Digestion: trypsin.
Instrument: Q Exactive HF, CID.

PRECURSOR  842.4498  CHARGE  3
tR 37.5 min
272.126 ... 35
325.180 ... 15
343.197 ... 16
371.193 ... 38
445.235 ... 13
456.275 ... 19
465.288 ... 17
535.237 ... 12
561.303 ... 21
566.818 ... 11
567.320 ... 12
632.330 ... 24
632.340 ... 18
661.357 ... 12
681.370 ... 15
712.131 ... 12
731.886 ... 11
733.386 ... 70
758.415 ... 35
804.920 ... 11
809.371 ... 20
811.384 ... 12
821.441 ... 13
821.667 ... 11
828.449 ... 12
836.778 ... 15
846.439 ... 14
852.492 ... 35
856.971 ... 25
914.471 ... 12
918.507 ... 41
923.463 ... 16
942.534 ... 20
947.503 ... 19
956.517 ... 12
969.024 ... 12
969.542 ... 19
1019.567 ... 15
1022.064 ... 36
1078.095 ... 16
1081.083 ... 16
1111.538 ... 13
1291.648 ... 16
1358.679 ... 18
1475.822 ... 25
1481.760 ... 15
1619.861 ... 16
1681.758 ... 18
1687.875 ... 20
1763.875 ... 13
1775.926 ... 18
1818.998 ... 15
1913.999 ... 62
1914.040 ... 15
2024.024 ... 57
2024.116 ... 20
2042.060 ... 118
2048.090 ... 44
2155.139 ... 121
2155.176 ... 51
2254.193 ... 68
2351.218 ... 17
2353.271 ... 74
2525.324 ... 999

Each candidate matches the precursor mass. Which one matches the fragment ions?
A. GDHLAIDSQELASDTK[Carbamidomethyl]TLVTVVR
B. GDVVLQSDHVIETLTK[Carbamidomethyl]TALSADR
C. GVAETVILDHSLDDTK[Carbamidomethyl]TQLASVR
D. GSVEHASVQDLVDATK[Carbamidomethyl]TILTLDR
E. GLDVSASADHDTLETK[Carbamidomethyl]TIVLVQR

B fits best. Matches among the b and y ions: 3 for A, 16 for B, 1 for C, 1 for D and 1 for E.

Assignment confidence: fairly confident, 90%
Marked peaks: 272.126 = b3; 343.197 = a4; 371.193 = b4; 561.303 = y5; 566.818 = y10(2+); 567.320 = y10(2+) isotope; 632.340 = y6; 681.370 = b7-H2O; 733.386 = y7; 836.778 = prec-NH3(3+); 918.507 = y8; 947.503 = b17(2+); 1019.567 = y9; 1475.822 = y13; 1775.926 = b16-NH3; 1913.999 = y17; 2024.024 = y18-H2O; 2042.060 = y18; 2155.139 = y19; 2254.193 = y20; 2351.218 = b22; 2353.271 = y21; 2525.324 = prec